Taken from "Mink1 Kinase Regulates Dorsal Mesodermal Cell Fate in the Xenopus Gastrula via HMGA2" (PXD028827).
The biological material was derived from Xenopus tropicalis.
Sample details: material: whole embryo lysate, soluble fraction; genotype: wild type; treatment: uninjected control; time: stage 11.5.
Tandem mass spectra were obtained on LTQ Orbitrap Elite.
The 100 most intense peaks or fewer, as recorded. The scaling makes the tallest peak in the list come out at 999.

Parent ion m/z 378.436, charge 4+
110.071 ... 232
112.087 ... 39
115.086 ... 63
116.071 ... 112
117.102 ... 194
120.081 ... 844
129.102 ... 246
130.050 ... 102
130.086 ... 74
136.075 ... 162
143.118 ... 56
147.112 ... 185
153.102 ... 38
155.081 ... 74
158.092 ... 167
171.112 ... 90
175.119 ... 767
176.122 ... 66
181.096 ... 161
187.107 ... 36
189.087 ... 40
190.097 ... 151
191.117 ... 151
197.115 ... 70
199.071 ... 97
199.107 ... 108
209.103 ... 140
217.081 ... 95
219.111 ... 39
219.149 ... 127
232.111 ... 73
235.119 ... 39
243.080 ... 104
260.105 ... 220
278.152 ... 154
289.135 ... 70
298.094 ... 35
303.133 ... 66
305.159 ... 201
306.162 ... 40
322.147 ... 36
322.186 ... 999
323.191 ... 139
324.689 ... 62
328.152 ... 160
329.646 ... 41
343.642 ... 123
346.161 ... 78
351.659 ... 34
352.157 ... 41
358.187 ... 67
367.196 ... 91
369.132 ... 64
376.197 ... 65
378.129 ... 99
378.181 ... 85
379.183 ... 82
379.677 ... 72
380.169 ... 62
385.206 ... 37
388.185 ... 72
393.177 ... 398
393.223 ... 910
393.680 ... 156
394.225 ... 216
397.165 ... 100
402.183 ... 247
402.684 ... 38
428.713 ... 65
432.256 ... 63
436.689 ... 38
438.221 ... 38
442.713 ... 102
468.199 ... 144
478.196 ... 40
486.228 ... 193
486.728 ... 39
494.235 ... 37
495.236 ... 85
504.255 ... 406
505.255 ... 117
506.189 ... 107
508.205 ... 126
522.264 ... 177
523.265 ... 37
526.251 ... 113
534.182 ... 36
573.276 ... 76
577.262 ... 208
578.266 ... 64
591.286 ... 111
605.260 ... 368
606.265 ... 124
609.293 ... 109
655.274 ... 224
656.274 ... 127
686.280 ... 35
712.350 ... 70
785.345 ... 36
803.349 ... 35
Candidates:
1. VC[Carbamidomethyl]HAHPTVSEAFR (99%)
Neutral mass: 1509.715 Da
Assigned peaks: y1 (175.12); y2 (322.19); y3 (393.22); y3++ (197.12); y4 (522.26); y5 (609.29); b2 (260.11); b3 (397.17); b4 (468.20); b5 (605.26); b5++ (303.13); b6++ (351.66); b7 (803.35); b7++ (402.18); b9++ (495.24); y1-NH3 (158.09); y3-NH3 (376.20); y4-H2O (504.26); y5-H2O (591.29); b7-H2O (785.35); b7-H2O++ (393.18); b8-H2O++ (442.71); b9-H2O++ (486.23); a2 (232.11); a5 (577.26); int PT-CO (171.11); int PT-H2O (181.10); int VS (187.11); int SE-CO (189.09); int AF-CO (191.12); int SE-H2O (199.07); int PT (199.11); int HA (209.10); int SE (217.08); int AF (219.11); int HP (235.12); int C[Carbamidomethyl]H (298.09); int HAH (346.16); int C[Carbamidomethyl]HA (369.13); int PTVS (385.21); int C[Carbamidomethyl]HAH (506.19); imm(H) (110.07); imm(R-NH3) (112.09); imm(F) (120.08); y1 13C (176.12); y2 13C (323.19); b7-H2O++ 13C (393.68); y3 13C (394.23); b7++ 13C (402.68); b9-H2O++ 13C (486.73); y4-H2O 13C (505.26); y4 13C (523.27); a5 13C (578.27); b5 13C (606.27)